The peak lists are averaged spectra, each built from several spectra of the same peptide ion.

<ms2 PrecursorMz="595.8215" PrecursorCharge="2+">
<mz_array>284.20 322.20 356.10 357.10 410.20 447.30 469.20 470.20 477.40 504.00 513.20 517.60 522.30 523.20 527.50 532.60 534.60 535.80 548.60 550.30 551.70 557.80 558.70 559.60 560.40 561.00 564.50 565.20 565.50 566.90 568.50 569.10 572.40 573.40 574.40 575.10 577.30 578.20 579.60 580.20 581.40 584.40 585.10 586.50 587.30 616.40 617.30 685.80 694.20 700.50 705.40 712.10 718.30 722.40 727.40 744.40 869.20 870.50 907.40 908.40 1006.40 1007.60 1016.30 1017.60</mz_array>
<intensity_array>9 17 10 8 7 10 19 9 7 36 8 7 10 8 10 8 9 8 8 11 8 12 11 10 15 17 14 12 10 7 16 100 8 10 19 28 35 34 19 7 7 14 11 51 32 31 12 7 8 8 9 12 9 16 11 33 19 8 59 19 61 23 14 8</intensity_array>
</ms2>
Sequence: AIVYQFFFR (0.99)
Modified residues: none; Formula: C61H83N13O12; Calculated mass: 1189.6284 Da; Share of listed intensity explained: 42%; From protein: Putative cell agglutination protein SPAPB2C8.01 (SPAPB2C8.01, Q9C0Y2); Position in protein: 1095-1103
What each peak is:
284.20 b3
322.20 y2
447.30 b4
469.20 y3
504.00 y7^2
560.40 y8^2
575.10 b5
586.50 precursor-H2O^2
616.40 y4
617.30 y4 13C
705.40 b6-NH3
722.40 b6
744.40 y5
907.40 y6
908.40 y6 13C
1006.40 y7
1007.60 y7 13C
1016.30 b8

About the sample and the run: Biological source: Schizosaccharomyces pombe. Note that fragmentation was by CID. Low-resolution MS/MS; allow 0.5 m/z on fragment masses.